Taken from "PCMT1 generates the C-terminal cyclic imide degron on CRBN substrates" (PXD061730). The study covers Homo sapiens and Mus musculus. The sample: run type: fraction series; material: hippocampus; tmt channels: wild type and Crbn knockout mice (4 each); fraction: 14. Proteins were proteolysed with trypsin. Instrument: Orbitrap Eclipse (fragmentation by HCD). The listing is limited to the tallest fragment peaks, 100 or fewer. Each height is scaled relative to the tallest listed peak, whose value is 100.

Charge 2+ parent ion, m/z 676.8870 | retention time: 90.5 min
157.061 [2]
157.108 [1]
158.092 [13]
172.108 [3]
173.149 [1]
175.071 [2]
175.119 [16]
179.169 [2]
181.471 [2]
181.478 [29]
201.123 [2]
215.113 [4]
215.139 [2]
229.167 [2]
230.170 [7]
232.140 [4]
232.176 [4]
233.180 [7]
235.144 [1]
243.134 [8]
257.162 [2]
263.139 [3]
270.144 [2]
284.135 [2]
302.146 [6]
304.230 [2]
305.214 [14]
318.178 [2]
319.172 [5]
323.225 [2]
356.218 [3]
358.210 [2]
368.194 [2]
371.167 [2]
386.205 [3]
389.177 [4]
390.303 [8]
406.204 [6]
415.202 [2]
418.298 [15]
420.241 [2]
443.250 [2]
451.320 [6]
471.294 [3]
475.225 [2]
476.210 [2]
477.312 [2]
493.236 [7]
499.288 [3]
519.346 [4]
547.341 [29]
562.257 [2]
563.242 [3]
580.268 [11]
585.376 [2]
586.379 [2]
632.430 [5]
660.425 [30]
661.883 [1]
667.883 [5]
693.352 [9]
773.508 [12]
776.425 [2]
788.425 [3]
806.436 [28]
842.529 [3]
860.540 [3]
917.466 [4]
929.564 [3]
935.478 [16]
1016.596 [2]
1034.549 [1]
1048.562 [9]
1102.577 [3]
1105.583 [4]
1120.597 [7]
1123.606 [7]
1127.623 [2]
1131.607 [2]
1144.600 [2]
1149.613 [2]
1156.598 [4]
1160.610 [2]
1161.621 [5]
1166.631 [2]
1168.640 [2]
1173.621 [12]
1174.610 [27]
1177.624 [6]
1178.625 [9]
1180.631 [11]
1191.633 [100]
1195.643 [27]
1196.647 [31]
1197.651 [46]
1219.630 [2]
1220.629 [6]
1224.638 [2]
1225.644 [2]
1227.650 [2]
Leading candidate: [+304.2071]-LEIISSSSGR (99%)
Modified residues: a TMTpro tag on the N-terminus
Molecular formula: C51[13C]7H102N14[15N]2O20
Calculated mass: 1351.7632 Da
Precursor mass error: -2.8 ppm
Intensity explained: 38%
Cleavages seen: 9 of 9
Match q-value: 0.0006
Order not shown by the fragments: none
Ion assignments: 175.119 y1+; 232.140 y2+; 319.172 y3+; 406.204 y4+; 493.236 y5+; 580.268 y6+; 693.352 y7+; 806.436 y8+; 935.478 y9+; 418.298 b1+; 547.341 b2+; 660.425 b3+; 773.508 b4+; 860.540 b5+; 157.108 y1-H2O+; 158.092 y1-NH3+; 215.113 y2-NH3+; 302.146 y3-NH3+; 389.177 y4-NH3+; 475.225 y5-H2O+; 476.210 y5-NH3+; 562.257 y6-H2O+; 563.242 y6-NH3+; 788.425 y8-H2O+; 917.466 y9-H2O+; 842.529 b5-H2O+; 929.564 b6-H2O+; 1016.596 b7-H2O+; 390.303 a1+; 519.346 a2+; 632.430 a3+; 667.883 precursor-H2O++; 356.218 internal-EII; 443.250 internal-EIIS; 305.214 whole tag